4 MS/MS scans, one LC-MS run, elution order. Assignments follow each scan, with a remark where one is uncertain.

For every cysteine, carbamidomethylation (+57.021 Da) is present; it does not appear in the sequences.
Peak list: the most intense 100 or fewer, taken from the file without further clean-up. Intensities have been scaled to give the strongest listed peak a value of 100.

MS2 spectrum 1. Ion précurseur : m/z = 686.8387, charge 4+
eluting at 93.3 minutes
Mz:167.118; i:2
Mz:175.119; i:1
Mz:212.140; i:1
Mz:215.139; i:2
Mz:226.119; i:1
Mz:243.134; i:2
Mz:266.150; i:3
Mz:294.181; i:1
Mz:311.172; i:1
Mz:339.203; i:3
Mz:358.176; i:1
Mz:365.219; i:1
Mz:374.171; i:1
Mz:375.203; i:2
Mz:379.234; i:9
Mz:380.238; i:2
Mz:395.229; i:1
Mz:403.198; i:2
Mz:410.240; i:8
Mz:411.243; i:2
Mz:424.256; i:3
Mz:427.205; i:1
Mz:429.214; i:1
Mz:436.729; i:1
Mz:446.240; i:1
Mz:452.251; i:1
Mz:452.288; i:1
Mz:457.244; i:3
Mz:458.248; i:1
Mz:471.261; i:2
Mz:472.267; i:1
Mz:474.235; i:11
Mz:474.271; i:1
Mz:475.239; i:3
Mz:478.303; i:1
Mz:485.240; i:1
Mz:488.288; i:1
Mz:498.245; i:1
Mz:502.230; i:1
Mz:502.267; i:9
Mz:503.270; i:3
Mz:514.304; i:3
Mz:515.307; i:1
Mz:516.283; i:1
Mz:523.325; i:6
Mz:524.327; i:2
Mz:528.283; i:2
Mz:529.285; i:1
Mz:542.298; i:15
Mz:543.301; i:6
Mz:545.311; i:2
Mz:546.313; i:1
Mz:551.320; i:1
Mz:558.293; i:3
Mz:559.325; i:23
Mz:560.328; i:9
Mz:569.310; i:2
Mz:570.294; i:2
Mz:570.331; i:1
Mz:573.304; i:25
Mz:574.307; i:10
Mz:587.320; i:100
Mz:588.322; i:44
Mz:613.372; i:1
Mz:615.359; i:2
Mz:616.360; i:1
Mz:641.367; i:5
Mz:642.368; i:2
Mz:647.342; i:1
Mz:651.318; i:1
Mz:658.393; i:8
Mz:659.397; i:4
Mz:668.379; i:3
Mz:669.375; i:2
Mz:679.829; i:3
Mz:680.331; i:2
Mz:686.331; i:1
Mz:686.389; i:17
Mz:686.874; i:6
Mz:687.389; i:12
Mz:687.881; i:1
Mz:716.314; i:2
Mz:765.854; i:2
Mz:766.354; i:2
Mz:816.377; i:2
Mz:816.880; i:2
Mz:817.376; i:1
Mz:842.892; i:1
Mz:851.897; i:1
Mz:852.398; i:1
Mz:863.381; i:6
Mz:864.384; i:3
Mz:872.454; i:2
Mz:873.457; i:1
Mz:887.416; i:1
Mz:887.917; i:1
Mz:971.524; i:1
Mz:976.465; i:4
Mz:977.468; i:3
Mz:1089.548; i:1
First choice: LEEKFPQVAATGDGPDIIFW(diox)AHDR
Posterior probability: 40%
Lower-ranked matches: -
Neutral mass: 2743.326 Da
Peak assignments: y1 = 175.119, a2 = 215.139, b2 = 243.134, y3 = 427.205, b7^2 = 436.729, y4 = 498.245, b5 = 647.342, y10^2 = 651.318, y11^2 = 679.829, y11^2 M+1 = 680.331, y5 = 716.314, y13^2 = 765.854, y13^2 M+1 = 766.354, y14^2 = 816.377, y14^2 M+1 = 816.880, y14^2 M+2 = 817.376, y15-18^2 = 842.892, y15^2 = 851.897, y15^2 M+1 = 852.398, y6 = 863.381, y6 M+1 = 864.384, b7 = 872.454, b7 M+1 = 873.457, y16^2 = 887.416, y16^2 M+1 = 887.917, b8 = 971.524, y7 = 976.465, y7 M+1 = 977.468, y8 = 1089.548

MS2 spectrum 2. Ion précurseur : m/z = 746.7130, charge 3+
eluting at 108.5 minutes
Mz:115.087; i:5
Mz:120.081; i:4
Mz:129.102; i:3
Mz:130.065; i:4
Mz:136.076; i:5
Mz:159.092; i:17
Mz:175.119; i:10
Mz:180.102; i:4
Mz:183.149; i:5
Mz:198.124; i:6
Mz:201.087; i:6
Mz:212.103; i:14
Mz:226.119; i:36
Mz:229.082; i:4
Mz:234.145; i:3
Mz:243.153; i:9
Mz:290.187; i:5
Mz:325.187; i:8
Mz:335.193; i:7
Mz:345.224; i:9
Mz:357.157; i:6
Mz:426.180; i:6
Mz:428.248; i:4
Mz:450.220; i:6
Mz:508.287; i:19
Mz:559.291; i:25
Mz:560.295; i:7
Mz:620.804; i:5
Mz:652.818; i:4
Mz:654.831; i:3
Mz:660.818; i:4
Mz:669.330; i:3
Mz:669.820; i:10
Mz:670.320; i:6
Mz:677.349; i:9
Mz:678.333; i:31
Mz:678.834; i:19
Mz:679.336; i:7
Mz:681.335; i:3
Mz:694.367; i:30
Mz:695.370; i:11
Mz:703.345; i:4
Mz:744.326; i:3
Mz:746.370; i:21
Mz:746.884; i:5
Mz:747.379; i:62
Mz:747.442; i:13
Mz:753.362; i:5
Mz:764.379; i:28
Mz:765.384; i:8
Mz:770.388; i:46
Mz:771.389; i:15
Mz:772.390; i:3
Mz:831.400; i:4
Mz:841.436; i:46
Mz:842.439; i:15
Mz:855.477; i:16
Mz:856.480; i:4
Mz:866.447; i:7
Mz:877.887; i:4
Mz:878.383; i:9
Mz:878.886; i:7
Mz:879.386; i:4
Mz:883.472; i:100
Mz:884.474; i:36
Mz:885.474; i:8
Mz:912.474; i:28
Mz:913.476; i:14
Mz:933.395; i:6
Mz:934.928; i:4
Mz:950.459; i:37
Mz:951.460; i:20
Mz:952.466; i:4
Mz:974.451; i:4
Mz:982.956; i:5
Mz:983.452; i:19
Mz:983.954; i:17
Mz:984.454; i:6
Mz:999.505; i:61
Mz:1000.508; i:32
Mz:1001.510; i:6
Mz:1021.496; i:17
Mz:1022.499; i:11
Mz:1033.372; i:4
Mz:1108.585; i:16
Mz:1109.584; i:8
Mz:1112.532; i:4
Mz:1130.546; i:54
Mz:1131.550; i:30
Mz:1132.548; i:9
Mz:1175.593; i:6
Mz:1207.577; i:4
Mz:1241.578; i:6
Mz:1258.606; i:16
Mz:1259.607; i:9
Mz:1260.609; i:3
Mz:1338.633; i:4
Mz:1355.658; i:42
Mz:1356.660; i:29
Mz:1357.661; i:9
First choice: KGEIMPNIPQMSAFWYAVR
Posterior probability: 99%
Lower-ranked matches: -
Elemental formula: C103H156N26O26S2
Protein: Maltose/maltodextrin-binding periplasmic protein (malE, P0AEX9)
Protein's organism: Escherichia coli
Neutral mass: 2237.117 Da
Peak assignments: Imm-F = 120.081, Imm-Y = 136.076, Imm-W = 159.092, y1 = 175.119, int(PQ-28) = 198.124, int(PN) = 212.103, int(PQ) = 226.119, int(PNI) = 325.187, y3 = 345.224, int(PQM) = 357.157, b4 = 428.248, y4 = 508.287, b5 = 559.291, b5 M+1 = 560.295, y10-18^2 = 620.804, b12-18^2 = 654.831, y11-18^2 = 669.330, y11-17^2 = 669.820, y11-17^2 M+1 = 670.320, y11^2 = 678.333, y11^2 M+1 = 678.834, y11^2 M+2 = 679.336, int(PNIPQM) = 681.335, y5 = 694.367, y5 M+1 = 695.370, b7-17 = 753.362, b7 = 770.388, b7 M+1 = 771.389, b7 M+2 = 772.390, y6 = 841.436, y6 M+1 = 842.439, a8 = 855.477, a8 M+1 = 856.480, b8-17 = 866.447, b8 = 883.472, b8 M+1 = 884.474, b8 M+2 = 885.474, y7 = 912.474, y7 M+1 = 913.476, y8 = 999.505, y8 M+1 = 1000.508, y8 M+2 = 1001.510, b10 = 1108.585, b10 M+1 = 1109.584, y9-18 = 1112.532, y9 = 1130.546, y9 M+1 = 1131.550, y9 M+2 = 1132.548, y10-17 = 1241.578, y10 = 1258.606, y10 M+1 = 1259.607, y10 M+2 = 1260.609, y11-17 = 1338.633, y11 = 1355.658, y11 M+1 = 1356.660, y11 M+2 = 1357.661

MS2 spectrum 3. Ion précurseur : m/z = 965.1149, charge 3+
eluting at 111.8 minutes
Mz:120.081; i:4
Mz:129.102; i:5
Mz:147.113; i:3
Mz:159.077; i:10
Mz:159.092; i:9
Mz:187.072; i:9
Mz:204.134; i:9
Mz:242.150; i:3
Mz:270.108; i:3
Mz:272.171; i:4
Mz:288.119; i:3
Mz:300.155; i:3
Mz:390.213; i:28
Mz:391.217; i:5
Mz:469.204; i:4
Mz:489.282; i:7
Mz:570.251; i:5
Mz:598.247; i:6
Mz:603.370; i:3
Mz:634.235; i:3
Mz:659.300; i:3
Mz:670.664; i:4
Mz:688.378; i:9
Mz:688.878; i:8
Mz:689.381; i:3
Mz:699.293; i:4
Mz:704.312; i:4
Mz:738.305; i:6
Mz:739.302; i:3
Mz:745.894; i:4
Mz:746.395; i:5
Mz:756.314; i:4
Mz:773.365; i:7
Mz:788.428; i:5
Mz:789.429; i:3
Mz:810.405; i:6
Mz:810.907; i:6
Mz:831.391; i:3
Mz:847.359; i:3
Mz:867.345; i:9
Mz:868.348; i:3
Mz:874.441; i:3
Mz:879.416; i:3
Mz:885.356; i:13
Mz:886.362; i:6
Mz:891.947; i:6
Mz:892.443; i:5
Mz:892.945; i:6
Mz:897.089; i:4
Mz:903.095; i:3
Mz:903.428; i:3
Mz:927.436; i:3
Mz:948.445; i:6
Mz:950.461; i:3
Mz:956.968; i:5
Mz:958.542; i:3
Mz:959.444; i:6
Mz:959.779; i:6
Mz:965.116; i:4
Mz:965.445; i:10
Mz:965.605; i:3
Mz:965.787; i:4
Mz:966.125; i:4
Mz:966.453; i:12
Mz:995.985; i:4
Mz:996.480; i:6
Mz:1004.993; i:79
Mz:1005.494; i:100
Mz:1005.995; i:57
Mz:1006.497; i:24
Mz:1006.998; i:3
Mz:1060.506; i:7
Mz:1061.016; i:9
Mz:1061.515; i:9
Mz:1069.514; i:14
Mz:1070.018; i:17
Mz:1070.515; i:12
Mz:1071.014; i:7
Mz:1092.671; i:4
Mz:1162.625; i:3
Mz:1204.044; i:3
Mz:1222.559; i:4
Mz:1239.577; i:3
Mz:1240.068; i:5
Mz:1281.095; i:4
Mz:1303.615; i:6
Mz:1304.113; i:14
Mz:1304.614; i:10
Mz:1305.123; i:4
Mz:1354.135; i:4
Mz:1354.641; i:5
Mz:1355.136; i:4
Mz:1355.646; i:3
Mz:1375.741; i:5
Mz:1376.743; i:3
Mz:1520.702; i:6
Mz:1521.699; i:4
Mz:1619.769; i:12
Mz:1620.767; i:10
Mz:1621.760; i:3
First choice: N(-nh3)ATKAGDDEPEYEDGRGFGIGELVWGK
Posterior probability: 60%
Lower-ranked matches: -
Neutral mass: 2892.323 Da
Peak assignments: Imm-F = 120.081, y1-18 = 129.102, y1 = 147.113, int(GE-28) = 159.077, Imm-W = 159.092, int(GE) = 187.072, y2 = 204.134, b3 = 270.108, int(IGE) = 300.155, y3 = 390.213, y3 M+1 = 391.217, y4 = 489.282, int(PEYED) = 634.235, y13^2 = 688.378, y13^2 M+1 = 688.878, y13^2 M+2 = 689.381, b8-18 = 738.305, b8-18 M+1 = 739.302, y14^2 = 745.894, y14^2 M+1 = 746.395, b8 = 756.314, y7 = 788.428, y7 M+1 = 789.429, y15^2 = 810.405, y15^2 M+1 = 810.907, b9-18 = 867.345, b9-18 M+1 = 868.348, b9 = 885.356, b9 M+1 = 886.362, y16^2 = 891.947, y16^2 M+1 = 892.443, y16^2 M+2 = 892.945, y9 = 958.542, precursor-17^3 = 959.444, precursor-17^3 M+1 = 959.779, precursor^3 = 965.116, precursor^3 M+1 = 965.445, precursor^3 M+2 = 965.787, precursor^3 M+3 = 966.125, y18-18^2 = 995.985, y18-17^2 = 996.480, y18^2 = 1004.993, y18^2 M+1 = 1005.494, y18^2 M+2 = 1005.995, y18^2 M+3 = 1006.497, y19-18^2 = 1060.506, y19-18^2 M+1 = 1061.016, y19-18^2 M+2 = 1061.515, y19^2 = 1069.514, y19^2 M+1 = 1070.018, y19^2 M+2 = 1070.515, y19^2 M+3 = 1071.014, y11 = 1162.625, y23-18^2 = 1239.577, y23-18^2 M+1 = 1240.068, y24-18^2 = 1303.615, y24-17^2 = 1304.113, y24-17^2 M+1 = 1304.614, y24-17^2 M+2 = 1305.123, y25-18^2 = 1354.135, y25-18^2 M+1 = 1354.641, y25-18^2 M+2 = 1355.136, y25-18^2 M+3 = 1355.646, y13 = 1375.741, y13 M+1 = 1376.743

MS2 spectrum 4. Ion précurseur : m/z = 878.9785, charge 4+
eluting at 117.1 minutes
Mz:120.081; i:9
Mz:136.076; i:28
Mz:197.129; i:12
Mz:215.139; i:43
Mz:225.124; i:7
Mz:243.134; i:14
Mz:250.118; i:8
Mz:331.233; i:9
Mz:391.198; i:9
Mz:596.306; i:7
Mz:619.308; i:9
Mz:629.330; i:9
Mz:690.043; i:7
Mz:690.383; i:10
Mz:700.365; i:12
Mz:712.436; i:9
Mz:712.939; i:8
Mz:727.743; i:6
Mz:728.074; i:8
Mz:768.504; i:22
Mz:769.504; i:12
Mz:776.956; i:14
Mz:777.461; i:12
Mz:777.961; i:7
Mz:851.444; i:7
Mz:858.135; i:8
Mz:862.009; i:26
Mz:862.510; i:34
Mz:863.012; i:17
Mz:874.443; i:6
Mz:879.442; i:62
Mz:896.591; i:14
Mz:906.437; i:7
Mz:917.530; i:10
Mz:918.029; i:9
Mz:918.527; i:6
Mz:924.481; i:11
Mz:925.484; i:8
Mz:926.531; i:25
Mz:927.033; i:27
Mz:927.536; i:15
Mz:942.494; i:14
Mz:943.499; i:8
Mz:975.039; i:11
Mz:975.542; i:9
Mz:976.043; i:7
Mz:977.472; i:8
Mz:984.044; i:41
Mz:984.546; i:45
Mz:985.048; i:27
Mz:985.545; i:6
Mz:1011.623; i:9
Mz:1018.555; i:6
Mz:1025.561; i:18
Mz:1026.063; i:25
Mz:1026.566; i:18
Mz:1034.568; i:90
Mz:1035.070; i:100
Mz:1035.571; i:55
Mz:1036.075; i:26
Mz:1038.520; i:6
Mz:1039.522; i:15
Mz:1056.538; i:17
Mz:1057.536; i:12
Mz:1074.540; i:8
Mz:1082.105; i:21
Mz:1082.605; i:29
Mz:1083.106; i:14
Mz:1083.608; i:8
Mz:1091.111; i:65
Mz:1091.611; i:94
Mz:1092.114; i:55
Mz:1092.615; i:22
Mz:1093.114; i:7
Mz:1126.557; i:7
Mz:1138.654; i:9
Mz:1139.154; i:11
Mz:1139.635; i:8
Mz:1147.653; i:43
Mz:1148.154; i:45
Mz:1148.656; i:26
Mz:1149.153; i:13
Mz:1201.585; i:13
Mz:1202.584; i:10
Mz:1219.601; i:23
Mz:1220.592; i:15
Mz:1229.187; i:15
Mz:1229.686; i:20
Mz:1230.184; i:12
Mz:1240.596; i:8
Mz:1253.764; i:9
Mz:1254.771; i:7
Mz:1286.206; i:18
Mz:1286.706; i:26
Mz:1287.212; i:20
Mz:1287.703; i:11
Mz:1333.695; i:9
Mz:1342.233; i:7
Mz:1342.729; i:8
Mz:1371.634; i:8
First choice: unidentified
Neutral mass: 3511.885 Da

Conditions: Species: Homo sapiens. Cross-linking mass spectrometry of recombinant DNMT3A1 (residues 1-427) bound to H3Kc36me2-modified nucleosomes, to map the interfaces between the methyltransferase and the nucleosome. All runs come from one cross-linked complex and are repeat injections or replicates, with no condition groups. DNMT3A1(1-427):H3Kc36me2 nucleosome complex cross-linked with EDC/sulfo-NHS, high-MW SDS-PAGE bands excised, trypsin digested, StageTip desalted; EASY-Spray 50 cm C18 nanoLC, Orbitrap Fusion Lumos, DDA, HCD, high/high acquisition. Experimental condition: material: recombinant DNMT3A1 (1-427) in complex with H3Kc36me2 nucleosomes; treatment: EDC/sulfo-NHS cross-linking; extract: gel bands above DNMT3A1 1-427, tryptic digest. The digestion used trypsin. The measurements were made on Orbitrap Fusion Lumos.